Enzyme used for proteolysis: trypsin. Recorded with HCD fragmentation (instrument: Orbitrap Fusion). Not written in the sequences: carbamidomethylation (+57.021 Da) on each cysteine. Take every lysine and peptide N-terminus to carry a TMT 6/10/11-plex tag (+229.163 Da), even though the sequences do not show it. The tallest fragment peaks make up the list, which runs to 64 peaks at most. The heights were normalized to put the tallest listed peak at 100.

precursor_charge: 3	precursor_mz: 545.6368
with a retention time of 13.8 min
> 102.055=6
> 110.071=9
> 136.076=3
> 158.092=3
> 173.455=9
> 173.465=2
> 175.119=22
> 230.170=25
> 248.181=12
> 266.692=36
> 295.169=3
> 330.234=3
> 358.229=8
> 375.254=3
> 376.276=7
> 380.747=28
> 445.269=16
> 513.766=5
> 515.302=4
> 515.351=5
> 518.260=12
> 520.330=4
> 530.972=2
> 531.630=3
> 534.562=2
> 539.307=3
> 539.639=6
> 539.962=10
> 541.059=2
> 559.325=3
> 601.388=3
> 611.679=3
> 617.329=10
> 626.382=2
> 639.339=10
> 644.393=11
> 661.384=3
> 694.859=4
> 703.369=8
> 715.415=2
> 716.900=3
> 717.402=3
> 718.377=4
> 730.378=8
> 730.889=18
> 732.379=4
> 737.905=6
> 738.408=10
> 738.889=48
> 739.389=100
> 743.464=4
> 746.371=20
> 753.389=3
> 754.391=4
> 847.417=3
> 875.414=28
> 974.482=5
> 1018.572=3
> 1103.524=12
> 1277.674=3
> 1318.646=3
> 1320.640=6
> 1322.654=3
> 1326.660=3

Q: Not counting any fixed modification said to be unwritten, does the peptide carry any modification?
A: No modification to report.

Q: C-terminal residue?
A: Arginine, i.e. R.

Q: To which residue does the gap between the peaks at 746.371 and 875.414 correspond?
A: The spacing comes out at 129.043. That corresponds to glutamate (E), residue mass 129.043.

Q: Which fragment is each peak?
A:
102.055: imm(E)
158.092: y1-17
175.119: y1
230.170: tag ion
266.692: y2^2+
330.234: a1
358.229: b1
380.747: y4^2+
445.269: y5^2+
515.351: y2-17
518.260: b2
539.962: parent-17^3+
559.325: y7^2+
617.329: b3
639.339: y8^2+
644.393: y3-17
715.415: internal EVEK
718.377: a4
730.889: b8^2+
743.464: y4-17
746.371: b4
847.417: a5
875.414: b5
974.482: b6
1018.572: y6
1103.524: b7
1277.674: y8

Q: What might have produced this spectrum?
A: {"QCVEEVEKR": "99%"}

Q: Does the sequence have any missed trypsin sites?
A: Missed cleavage count: 1; located after K8.